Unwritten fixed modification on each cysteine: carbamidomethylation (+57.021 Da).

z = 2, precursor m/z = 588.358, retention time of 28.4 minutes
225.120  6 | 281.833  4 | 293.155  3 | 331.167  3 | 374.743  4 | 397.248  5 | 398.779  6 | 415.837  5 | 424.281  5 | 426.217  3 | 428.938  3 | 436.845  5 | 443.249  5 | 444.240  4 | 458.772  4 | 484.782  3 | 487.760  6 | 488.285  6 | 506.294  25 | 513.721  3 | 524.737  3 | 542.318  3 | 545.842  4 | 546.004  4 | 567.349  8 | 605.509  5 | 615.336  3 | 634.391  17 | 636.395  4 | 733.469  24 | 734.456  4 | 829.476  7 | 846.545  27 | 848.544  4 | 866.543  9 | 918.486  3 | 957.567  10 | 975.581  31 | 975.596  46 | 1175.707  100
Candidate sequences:
- SIELVKPVYK | 0.99
PTMs: none; Elemental formula: C56H94N12O15; From protein: Trigger factor (tig, B8GX17)
Fragment matches:
293.155,y2-NH3
443.249,b4
488.285,y4-H2O
506.294,y4
542.318,b5
634.391,y5
733.469,y6
846.545,y7
866.543,b8
957.567,y8-H2O
975.581,y8
1175.707,precursor

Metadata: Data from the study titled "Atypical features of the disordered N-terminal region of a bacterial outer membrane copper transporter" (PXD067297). Organism: Caulobacter vibrioides NA1000. Caulobacter vibrioides strains with mutated or truncated PcoB (outer membrane copper transporter) and PcoA were compared by proteomics of periplasmic/outer membrane fractions. The study asks how the PcoB N-terminal domain affects PcoA and PcoB abundance and stability. Sample details: strain: NA1000; medium: PYE. The proteins were cleaved with trypsin. Instrument | timsTOF Pro.